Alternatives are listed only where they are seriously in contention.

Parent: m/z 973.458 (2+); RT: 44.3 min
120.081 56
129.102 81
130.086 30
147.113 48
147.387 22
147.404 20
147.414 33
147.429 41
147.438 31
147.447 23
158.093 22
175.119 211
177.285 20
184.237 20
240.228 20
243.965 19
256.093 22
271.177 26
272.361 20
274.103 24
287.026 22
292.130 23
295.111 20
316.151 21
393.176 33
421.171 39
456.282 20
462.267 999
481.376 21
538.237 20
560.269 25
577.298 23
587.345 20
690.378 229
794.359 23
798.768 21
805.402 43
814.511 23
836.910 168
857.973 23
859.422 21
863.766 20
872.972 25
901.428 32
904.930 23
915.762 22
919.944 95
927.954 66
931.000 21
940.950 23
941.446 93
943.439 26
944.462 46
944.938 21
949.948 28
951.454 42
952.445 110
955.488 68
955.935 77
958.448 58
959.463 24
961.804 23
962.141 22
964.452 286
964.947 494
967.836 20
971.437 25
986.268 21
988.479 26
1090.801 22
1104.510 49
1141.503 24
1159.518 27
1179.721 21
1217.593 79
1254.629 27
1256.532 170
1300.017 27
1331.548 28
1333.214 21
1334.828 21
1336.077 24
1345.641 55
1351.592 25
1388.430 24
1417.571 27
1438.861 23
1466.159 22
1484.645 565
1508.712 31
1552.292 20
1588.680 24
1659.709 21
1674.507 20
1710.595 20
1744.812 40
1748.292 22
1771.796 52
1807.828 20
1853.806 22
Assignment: GSEFYQLC(+57.02)RDLDSSLR (0.99)
PTMs: carbamidomethylation on C8 | Molecular formula: C82H128N24O29S | Calculated mass: 1944.9000 Da | Order not shown by the fragments: Y5-R9, S13-L15
Peak assignments:
imm. F: 120.081
y1-NH3: 158.093
y1: 175.119
b3-H2O: 256.093
y2-NH3: 271.177
b3: 274.103
internal-YQ: 292.130
internal-LDS: 316.151
a4: 393.176
b4: 421.171
y4: 462.267
y5-NH3: 560.269
y5: 577.298
y6: 690.378
y7: 805.402
y13++: 836.910
y14++: 901.428
y15++: 944.938
precursor-H2O++: 964.452
precursor-NH3++: 964.947
y9-NH3: 1104.510
b9: 1141.503
y10-NH3: 1217.593
b10: 1256.532
y11-NH3: 1345.641
b12: 1484.645
y12-NH3: 1508.712
b15: 1771.796

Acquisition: Conditions of this sample: run type: standard. Note that fragmentation was by HCD. The peptides are synthetic standards.